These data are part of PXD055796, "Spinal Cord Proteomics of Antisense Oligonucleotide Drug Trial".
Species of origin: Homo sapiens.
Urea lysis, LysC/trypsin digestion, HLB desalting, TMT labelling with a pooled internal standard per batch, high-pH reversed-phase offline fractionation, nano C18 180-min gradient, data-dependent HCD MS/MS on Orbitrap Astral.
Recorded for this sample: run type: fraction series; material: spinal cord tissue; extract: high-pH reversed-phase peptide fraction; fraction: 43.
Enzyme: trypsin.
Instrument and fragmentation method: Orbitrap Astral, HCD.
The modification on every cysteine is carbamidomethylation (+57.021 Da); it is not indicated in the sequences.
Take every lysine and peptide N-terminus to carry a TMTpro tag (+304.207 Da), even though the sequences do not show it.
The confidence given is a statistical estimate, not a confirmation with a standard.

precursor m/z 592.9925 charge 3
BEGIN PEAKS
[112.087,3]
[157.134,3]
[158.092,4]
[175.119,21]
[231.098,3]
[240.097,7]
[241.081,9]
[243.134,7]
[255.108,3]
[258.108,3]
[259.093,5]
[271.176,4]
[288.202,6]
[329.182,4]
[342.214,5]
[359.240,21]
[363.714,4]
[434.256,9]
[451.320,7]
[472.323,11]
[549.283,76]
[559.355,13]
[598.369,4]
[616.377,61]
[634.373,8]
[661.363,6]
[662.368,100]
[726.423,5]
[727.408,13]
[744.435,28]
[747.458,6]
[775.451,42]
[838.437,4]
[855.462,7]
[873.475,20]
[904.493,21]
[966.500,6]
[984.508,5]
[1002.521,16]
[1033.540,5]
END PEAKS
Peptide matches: {"EN(deam)LLEEQGSIALR": "99%"}
PTMs: deamidation on N2
Elemental formula: C70[13C]7H130N18[15N]2O27
Precursor mass error: -1.9 ppm
Intensity explained: 95%
Bond coverage: 12 of 12
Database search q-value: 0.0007
Observed mass: 1775.956 Da
Stretches of unproven order: none
Interpreted peaks:
175.119	y1
288.202	y2
359.240	y3
472.323	y4
559.355	y5
616.377	y6
744.435	y7
873.475	y8
1002.521	y9
434.256	b1
549.283	b2
662.368	b3
775.451	b4
904.493	b5
1033.540	b6
158.092	y1-NH3
271.176	y2-NH3
342.214	y3-NH3
598.369	y6-H2O
726.423	y7-H2O
727.408	y7-NH3
363.714	y7-H2O 2+
855.462	y8-H2O
984.508	y9-H2O
634.373	a3
747.458	a4
231.098	int. EE-CO
240.097	int. EQ-H2O
241.081	int. EE-H2O
243.134	int. LE
258.108	int. EQ
259.093	int. EE
329.182	int. GSIA
112.087	imm(R-NH3)